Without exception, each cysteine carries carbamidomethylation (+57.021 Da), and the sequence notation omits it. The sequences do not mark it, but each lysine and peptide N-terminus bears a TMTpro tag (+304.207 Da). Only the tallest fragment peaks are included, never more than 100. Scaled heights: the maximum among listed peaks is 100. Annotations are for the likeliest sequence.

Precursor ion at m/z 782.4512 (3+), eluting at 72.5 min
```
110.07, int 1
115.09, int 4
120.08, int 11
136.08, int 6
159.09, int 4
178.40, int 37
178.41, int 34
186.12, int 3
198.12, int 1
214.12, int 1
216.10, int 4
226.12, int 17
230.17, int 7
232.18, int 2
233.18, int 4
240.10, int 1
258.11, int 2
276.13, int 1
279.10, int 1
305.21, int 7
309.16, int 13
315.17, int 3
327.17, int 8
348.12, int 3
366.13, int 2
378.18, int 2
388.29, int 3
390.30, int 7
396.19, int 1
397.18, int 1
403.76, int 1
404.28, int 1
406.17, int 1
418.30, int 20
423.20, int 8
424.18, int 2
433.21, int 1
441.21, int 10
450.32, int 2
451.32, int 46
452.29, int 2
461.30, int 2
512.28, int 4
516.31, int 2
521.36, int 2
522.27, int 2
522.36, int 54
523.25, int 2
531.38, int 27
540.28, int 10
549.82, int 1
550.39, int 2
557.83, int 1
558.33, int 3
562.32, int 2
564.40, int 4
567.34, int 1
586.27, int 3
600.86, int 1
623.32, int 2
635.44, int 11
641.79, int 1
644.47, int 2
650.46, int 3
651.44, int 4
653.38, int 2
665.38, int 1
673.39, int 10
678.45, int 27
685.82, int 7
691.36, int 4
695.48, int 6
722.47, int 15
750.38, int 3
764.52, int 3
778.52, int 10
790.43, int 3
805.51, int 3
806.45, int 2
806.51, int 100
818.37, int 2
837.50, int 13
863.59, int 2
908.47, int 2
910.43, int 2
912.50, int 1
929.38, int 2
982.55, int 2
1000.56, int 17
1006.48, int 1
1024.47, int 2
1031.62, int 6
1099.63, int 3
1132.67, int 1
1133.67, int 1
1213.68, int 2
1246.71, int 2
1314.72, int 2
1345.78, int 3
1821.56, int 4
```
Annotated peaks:
mz,ion
451.32,y1
522.36,y2
635.44,y3
722.47,y4
837.50,y5
1000.56,y6
1099.63,y7
1213.68,y8
1314.72,y9
418.30,b1
531.38,b2
678.45,b3
806.51,b4
1031.62,b6
1132.67,b7
1246.71,b8
1345.78,b9
982.55,y6-H2O
390.30,a1
650.46,a3
778.52,a4
186.12,int. NV-CO
198.12,int. QP-CO
214.12,int. NV
216.10,int. TN
226.12,int. QP
276.13,int. FQ
279.10,int. YD
309.16,int. PQT-H2O
315.17,int. TNV
327.17,int. PQT
348.12,int. YDS-H2O
366.13,int. YDS
441.21,int. PQTN
540.28,int. PQTNV
120.08,immonium F
136.08,immonium Y
305.21,tag ion
1133.67,b7 iso1
ID: ILFQPQTNVYDSLAK
Certainty: 0.99
Modified residues: only the fixed ones | Precursor error: +1.3 ppm | Bond coverage: 13 of 14 | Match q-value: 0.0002 | Source protein: Protein transport protein Sec24D (SEC24D, O94855) | Protein positions: 609-623 | Taxon: Homo sapiens | Observed mass: 2344.332 Da | Residues the ladder does not order: P5-Q6

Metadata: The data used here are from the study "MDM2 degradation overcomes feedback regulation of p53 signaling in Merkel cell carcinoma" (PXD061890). Source species: Homo sapiens. Enzyme used for proteolysis: trypsin. Fragmentation: HCD; instrument: Orbitrap Fusion Lumos.